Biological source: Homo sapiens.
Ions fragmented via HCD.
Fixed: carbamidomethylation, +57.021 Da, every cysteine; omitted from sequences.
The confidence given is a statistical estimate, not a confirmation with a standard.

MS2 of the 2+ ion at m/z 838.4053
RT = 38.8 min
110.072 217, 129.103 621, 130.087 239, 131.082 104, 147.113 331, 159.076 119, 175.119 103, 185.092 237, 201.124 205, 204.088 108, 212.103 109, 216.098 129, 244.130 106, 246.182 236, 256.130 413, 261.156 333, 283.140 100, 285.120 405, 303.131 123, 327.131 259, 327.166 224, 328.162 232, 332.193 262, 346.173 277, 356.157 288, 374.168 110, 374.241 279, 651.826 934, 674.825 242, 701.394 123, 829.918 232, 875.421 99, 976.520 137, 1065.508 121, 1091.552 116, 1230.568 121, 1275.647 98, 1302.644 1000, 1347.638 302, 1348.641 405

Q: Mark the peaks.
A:
mz,ion
129.10,y1-H2O
130.09,y1-NH3
131.08,a2
147.11,y1
159.08,b2
212.10,PN internal
216.10,ASG internal
246.18,y2
283.14,APN internal
285.12,b4-H2O
303.13,b4
327.13,PND internal
328.16,NNV internal
346.17,a5
356.16,b5-H2O
374.17,b5
374.24,y3
651.83,y11++
701.39,y6
976.52,y8
1091.55,y9
1302.64,y11

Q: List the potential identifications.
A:
1. SASGAPNDFQNNVQVK	98%